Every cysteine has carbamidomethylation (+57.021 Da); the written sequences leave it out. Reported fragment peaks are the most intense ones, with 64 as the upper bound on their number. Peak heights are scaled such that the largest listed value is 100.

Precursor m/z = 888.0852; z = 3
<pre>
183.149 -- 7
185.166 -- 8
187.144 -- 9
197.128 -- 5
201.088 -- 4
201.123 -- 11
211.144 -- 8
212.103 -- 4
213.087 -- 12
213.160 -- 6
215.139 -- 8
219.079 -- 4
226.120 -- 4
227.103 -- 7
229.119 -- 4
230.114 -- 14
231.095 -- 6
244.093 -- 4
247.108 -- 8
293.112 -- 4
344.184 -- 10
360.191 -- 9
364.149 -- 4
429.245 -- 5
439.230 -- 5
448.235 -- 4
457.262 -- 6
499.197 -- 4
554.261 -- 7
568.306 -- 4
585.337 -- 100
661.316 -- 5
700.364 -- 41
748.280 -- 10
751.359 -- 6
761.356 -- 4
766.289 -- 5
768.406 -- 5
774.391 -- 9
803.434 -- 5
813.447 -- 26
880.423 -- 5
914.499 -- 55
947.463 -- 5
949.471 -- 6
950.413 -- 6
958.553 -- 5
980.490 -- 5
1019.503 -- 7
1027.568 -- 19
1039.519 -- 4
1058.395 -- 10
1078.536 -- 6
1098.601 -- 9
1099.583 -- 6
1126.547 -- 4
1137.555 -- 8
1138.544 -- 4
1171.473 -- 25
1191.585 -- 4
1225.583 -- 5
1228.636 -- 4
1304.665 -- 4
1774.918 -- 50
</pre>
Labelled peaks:
ion	m/z
y5	585.34
y6 +D	700.36
y7 +I	813.45
y8 +T	914.50
y9 +L	1027.57
y10 +A	1098.60
b7	766.29
b9 +YE	1058.40
b10 +L	1171.47
y5-NH3	568.31
b7-H2O	748.28
int. LT-CO	187.14
int. LT-H2O	197.13
int. EA	201.09
int. ID-CO	201.12
int. PN	212.10
int. DP	213.09
int. LT	215.14
int. ID	229.12
int. TE	231.10
int. YE	293.11
int. EAY	364.15
int. PNNI	439.23
Possible identities:
1. EGSYEEAYELYTEALTIDPNNIK | 0.90
PTMs: none
Molecular formula: C118H176N26O44
Monoisotopic mass: 2661.2334 Da
Precursor error: +0.1 ppm
Backbone bonds with an ion: 9 of 22
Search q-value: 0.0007
Source protein: DnaJ homolog subfamily C member 7 (dnajc7, A0A0R4IFJ1)
Location: 298-320
Neutral mass: 2661.234 Da

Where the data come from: The sample analysed here came from Danio rerio. Experimental condition: material: regenerating mandible tissue. Protein cleavage by trypsin. Instrument | Q Exactive HF. Multiply charged fragments may be listed at their singly charged m/z, since the data were charge-deconvoluted.